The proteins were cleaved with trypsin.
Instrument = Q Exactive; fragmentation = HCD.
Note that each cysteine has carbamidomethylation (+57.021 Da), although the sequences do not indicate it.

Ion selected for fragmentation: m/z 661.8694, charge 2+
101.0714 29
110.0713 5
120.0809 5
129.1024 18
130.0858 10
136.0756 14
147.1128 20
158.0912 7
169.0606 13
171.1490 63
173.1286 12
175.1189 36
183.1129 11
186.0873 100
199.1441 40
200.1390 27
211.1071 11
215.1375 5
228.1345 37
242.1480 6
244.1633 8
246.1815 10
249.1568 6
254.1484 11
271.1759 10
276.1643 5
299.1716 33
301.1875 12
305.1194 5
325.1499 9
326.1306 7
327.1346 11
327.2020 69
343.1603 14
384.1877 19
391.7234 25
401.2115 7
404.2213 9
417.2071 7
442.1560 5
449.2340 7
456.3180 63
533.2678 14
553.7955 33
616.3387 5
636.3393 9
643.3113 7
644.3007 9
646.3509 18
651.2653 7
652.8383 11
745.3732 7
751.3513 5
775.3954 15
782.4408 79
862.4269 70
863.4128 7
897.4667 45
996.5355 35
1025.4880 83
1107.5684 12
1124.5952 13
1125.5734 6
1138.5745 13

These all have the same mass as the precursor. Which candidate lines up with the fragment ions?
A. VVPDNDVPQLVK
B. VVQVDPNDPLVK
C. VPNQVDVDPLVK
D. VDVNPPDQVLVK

B = VVQVDPNDPLVK.

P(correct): 99%
Ion assignments:
101.0714  imm(Q)
129.1024  y(1)-H2O
130.0858  y(1)-NH3
147.1128  y(1)
171.1490  a(2)
199.1441  b(2)
246.1815  y(2)
327.2020  b(3)
343.1603  int(QVD)
391.7234  y(7) 2+
442.1560  int(DPND)
449.2340  y(8) 2+
456.3180  y(4)
553.7955  y(10)-H2O 2+
636.3393  int(PNDPLV)
782.4408  y(7)
897.4667  y(8)
996.5355  y(9)
1107.5684  y(10)-NH3
1124.5952  y(10)